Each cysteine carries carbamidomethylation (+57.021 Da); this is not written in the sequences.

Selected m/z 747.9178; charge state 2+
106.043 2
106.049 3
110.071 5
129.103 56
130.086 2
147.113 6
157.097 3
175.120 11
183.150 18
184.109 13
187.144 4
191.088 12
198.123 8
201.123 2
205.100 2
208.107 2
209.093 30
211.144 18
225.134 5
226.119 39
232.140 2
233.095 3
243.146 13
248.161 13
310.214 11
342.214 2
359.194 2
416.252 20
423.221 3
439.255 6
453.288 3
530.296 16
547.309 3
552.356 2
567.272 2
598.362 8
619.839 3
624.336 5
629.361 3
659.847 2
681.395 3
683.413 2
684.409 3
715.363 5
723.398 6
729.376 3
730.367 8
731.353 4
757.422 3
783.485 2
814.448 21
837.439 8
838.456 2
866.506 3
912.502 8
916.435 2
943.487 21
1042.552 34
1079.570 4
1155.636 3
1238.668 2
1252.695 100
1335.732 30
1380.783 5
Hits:
  NKPIVEGGAVNPATK	high
PTMs: none; Theoretical neutral mass: 1493.8202 Da; Precursor error: +0.6 ppm; Share of listed intensity explained: 67%; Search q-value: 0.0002; From protein: Acyl-homoserine lactone acylase QuiP (quiP, A0ABY3Z5H8); Position in protein: 244-258; Protein's organism: Streptomyces rimosus; Observed mass: 1493.821 Da; Residues the ladder does not order: G8-A9, P12-A13
Peak identities: 147.113 (y1+), 248.161 (y2+), 416.252 (y4+), 530.296 (y5+), 629.361 (y6+), 757.422 (y8+), 814.448 (y9+), 943.487 (y10+), 1042.552 (y11+), 1155.636 (y12+), 1252.695 (y13+), 1380.783 (y14+), 243.146 (b2+), 453.288 (b4+), 552.356 (b5+), 681.395 (b6+), 1079.570 (b11+), 624.336 (b13++), 129.103 (y1-H2O+), 130.086 (y1-NH3+), 225.134 (b2-H2O+), 226.119 (b2-NH3+), 183.150 (PI-CO internal), 211.144 (PI internal), 310.214 (PIV internal), 439.255 (PIVE internal)

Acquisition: The sample under study is from Streptomyces rimosus subsp. rimosus. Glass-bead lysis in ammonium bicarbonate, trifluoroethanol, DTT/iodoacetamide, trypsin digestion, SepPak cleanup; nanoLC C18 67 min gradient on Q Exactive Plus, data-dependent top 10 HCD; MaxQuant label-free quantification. The protein sample was treated with trypsin for digestion. Note that fragments of known charge are reported as if singly charged.